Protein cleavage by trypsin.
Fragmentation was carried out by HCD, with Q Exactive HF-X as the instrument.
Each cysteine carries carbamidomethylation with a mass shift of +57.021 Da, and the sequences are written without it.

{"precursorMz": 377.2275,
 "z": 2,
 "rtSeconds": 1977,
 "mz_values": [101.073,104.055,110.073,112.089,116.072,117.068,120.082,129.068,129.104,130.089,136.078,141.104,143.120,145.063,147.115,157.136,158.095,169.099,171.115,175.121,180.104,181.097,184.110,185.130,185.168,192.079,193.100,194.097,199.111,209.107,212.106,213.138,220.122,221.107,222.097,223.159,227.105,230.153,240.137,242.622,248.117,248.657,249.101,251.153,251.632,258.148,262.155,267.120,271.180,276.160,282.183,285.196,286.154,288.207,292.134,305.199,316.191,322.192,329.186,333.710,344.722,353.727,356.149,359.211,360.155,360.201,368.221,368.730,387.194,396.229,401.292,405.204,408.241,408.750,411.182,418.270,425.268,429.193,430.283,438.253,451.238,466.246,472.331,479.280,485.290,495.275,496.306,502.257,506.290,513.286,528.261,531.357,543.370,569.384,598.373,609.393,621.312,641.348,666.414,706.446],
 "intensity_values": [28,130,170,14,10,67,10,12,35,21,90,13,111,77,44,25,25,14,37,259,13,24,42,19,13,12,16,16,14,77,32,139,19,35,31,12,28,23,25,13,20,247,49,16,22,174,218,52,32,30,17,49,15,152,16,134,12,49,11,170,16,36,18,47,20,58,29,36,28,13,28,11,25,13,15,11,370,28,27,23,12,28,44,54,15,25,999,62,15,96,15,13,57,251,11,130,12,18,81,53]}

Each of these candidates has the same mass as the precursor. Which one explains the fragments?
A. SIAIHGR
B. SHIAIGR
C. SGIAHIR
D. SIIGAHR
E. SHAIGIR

Choice C (SGIAHIR).

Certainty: very high, 99%
Annotated peaks:
mz,ion
110.073,imm. H
112.089,imm. R-NH3
117.068,a2
143.120,internal GI-CO
145.063,b2
157.136,internal IA-CO
158.095,y1-NH3
171.115,internal GI
175.121,y1
185.130,internal IA
209.107,internal AH
223.159,internal HI-CO
230.153,a3
240.137,b3-H2O
248.657,y4²⁺
251.153,internal HI
258.148,b3
271.180,y2-NH3
288.207,y2
305.199,y5²⁺
322.192,internal IAH
329.186,b4
333.710,y6²⁺
368.221,precursor-H2O²⁺
408.241,y3-NH3
425.268,y3
438.253,a5
466.246,b5
479.280,y4-NH3
496.306,y4
609.393,y5
666.414,y6